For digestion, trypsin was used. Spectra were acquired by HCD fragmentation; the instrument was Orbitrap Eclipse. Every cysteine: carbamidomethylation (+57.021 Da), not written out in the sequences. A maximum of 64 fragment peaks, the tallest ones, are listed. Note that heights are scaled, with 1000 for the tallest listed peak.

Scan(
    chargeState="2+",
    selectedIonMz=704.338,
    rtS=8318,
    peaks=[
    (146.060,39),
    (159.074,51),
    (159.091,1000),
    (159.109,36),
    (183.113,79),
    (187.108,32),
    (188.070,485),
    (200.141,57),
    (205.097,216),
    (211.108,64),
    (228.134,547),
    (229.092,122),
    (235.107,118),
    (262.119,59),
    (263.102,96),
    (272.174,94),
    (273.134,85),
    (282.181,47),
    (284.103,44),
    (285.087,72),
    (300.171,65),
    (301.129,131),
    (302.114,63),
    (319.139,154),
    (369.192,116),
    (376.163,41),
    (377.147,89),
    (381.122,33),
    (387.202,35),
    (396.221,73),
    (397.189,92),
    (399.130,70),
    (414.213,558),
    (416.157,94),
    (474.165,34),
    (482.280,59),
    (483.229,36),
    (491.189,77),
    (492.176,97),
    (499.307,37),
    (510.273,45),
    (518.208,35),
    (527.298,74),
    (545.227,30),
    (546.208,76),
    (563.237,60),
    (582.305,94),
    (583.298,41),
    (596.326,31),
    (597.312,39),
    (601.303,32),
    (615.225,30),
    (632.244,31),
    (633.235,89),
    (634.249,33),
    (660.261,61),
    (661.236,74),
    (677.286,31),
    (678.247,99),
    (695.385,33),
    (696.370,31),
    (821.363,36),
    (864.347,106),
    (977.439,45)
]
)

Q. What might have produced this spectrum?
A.
#1 LNWLSVDFNNW 99%

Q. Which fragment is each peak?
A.
| m/z | ion |
|---|---|
| 205.10 | y1 |
| 319.14 | y2 |
| 228.13 | b2 |
| 414.21 | b3 |
| 527.30 | b4 |
| 301.13 | y2-H2O |
| 302.11 | y2-NH3 |
| 416.16 | y3-NH3 |
| 678.25 | y5-NH3 |
| 864.35 | y7-NH3 |
| 977.44 | y8-NH3 |
| 211.11 | b2-NH3 |
| 397.19 | b3-NH3 |
| 510.27 | b4-NH3 |
| 695.39 | b6-H2O |
| 696.37 | b6-NH3 |
| 200.14 | a2 |
| 187.11 | internal SV |
| 229.09 | internal NN |
| 235.11 | internal DF-CO |
| 262.12 | internal FN |
| 263.10 | internal DF |
| 272.17 | internal WL-CO |
| 300.17 | internal WL |
| 369.19 | internal WLS-H2O |
| 376.16 | internal FNN |
| 377.15 | internal DFN |
| 387.20 | internal WLS |
| 491.19 | internal DFNN |
| 159.09 | immonium W |